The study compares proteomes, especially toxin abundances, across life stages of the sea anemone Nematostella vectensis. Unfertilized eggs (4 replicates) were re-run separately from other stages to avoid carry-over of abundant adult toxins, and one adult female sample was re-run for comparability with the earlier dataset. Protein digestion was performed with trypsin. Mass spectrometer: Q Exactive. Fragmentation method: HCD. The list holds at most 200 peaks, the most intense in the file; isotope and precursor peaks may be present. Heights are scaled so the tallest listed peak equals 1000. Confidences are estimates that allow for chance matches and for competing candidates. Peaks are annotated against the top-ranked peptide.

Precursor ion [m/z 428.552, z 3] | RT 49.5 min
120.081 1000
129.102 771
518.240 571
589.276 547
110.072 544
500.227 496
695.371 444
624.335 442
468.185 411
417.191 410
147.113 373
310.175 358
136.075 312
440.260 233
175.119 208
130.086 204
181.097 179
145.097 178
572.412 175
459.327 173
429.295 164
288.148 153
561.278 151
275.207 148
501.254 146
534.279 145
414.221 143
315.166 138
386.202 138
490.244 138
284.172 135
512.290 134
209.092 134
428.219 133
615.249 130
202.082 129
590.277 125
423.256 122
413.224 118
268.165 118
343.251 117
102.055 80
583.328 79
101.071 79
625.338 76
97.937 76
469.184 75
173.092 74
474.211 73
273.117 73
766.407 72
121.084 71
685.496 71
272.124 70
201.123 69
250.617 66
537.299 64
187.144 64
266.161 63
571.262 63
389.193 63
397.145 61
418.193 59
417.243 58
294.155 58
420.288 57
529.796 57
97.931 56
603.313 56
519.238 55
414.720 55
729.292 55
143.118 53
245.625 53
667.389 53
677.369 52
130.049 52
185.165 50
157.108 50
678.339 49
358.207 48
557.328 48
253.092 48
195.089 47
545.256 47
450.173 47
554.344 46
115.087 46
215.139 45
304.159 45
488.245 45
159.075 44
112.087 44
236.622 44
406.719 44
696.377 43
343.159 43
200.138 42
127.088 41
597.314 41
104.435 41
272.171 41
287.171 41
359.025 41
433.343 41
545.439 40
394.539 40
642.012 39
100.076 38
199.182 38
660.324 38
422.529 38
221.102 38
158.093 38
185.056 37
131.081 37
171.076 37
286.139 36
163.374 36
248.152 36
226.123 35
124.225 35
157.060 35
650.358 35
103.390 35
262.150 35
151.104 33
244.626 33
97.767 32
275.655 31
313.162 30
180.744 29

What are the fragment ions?
| m/z | ion |
|---|---|
| 147.113 | y1 |
| 310.175 | y2 |
| 423.256 | y3 |
| 537.299 | y4 |
| 624.335 | y5 |
| 695.371 | y6 |
| 766.407 | y7 |
| 288.148 | b2 |
| 417.191 | b3 |
| 518.240 | b4 |
| 589.276 | b5 |
| 129.102 | y1-H2O |
| 130.086 | y1-NH3 |
| 304.159 | y5-NH3++ |
| 678.339 | y6-NH3 |
| 490.244 | y9-NH3++ |
| 500.227 | b4-H2O |
| 250.617 | b4-H2O++ |
| 571.262 | b5-H2O |
| 286.139 | b5-H2O++ |
| 389.193 | a3 |
| 561.278 | a5 |
| 273.117 | internal-ASN |
| 315.166 | internal-SNL |
| 386.202 | internal-ASNL |
| 102.055 | imm(E) |
| 112.087 | imm(R-NH3) |
| 136.075 | imm(Y) |
| 418.193 | b3 isotope |
| 590.277 | b5 isotope |
| 625.338 | y5 isotope |
| 696.377 | y6 isotope |

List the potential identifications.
{"RMETAASNLYK": "99%"}

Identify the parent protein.
Pyruvate dehydrogenase E1 component subunit alpha (NEMVEDRAFT_v1g233533, A7SRY1), residues 76 to 86.